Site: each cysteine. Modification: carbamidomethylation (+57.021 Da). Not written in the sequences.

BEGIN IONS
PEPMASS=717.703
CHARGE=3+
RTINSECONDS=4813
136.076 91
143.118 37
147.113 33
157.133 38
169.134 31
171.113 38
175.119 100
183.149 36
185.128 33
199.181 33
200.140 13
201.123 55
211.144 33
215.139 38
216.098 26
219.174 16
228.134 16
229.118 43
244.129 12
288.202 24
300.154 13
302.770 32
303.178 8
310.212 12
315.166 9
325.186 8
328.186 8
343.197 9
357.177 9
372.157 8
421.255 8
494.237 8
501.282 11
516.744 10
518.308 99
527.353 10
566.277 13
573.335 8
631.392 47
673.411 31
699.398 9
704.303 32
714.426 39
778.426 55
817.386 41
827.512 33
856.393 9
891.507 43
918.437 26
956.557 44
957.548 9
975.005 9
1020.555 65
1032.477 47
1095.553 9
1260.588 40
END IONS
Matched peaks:
175.119  y1
421.255  y3
518.308  y4
631.392  y5
778.426  y6
891.507  y7
1020.555  y8
704.303  b6
817.386  b7
918.437  b8
1032.477  b9
516.744  b9 2+
566.277  b10 2+
1260.588  b11
501.282  y4-NH3
714.426  y6-CH4SO
827.512  y7-CH4SO
956.557  y8-CH4SO
315.166  TNV internal
Candidate peptides:
#1 VRDEM(+15.99)GLTNVEIM(+15.99)IPFVR - firm
Modified residues: oxidation on M5 and oxidation on M13
Formula: C93H155N25O29S2
Intensity explained: 47%
Bond coverage: 11 of 17
Stretches of unproven order: V1-G6, F16-V17

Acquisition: Cleavage enzyme: trypsin. Instrument of acquisition: Q Exactive.